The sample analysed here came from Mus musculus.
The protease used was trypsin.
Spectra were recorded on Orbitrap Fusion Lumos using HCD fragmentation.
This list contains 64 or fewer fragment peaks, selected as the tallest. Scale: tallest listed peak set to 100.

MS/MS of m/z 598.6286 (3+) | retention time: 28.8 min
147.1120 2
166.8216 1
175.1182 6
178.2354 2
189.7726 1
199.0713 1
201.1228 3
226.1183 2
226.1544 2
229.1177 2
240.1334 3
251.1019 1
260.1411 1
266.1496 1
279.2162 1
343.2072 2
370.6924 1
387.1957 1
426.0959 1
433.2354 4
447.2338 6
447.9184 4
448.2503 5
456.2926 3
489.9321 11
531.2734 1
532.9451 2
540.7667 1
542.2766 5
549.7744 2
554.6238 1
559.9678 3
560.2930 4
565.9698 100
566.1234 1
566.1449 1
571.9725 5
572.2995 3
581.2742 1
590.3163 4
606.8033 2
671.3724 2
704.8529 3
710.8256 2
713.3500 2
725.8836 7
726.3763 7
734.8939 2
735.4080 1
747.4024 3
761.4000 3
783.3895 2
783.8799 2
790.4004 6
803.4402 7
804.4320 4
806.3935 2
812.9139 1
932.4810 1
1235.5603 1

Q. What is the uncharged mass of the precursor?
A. Neutral mass: 1792.864 Da; formula: (m/z − 1.00728) × 3.

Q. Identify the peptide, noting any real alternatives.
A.
1. VEGS[Phospho]PRREPSYPALR	99%

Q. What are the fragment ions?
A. y1 175.1182 | y4 456.2926 | y7 803.4402 | y8 932.4810 | y11 2+ 671.3724 | y13 2+ 783.3895 | b2 229.1177 | b8-H3PO4 2+ 447.2338 | b13-H3PO4 2+ 704.8529 | b14-H3PO4 2+ 761.4000 | a2 201.1228 | parent-H3PO4 3+ 565.9698 | internal SY 251.1019